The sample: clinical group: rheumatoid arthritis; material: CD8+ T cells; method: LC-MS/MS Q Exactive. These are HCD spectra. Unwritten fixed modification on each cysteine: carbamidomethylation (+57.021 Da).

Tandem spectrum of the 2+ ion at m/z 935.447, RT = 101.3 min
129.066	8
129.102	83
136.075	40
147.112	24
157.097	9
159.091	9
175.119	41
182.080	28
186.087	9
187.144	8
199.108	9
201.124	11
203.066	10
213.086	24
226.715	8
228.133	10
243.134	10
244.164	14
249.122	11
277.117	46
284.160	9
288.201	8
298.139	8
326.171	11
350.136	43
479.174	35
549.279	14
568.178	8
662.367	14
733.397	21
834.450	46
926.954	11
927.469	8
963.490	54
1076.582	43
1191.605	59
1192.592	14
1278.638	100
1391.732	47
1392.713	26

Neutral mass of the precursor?
A neutral mass of 1868.879 Da follows from (m/z − 1.00728) × 2.

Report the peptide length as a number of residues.
It has 16 residues.

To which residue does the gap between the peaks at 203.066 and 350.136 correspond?
The difference is 147.070, which corresponds to phenylalanine (F), residue mass 147.068.

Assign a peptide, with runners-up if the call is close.
SDFELSDLETALCTIR
Confidence: 99%

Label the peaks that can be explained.
175.119 = y1 | 288.201 = y2 | 549.279 = y4 | 662.367 = y5 | 733.397 = y6 | 834.450 = y7 | 963.490 = y8 | 1076.582 = y9 | 1191.605 = y10 | 1278.638 = y11 | 1391.732 = y12 | 203.066 = b2 | 350.136 = b3 | 479.174 = b4 | 201.124 = internal LS | 243.134 = internal EL | 249.122 = internal FE-CO | 277.117 = internal FE

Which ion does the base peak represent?
That peak, m/z 1278.638, is y11: the last 11 residues (SDLETALCTIR), charge 1+.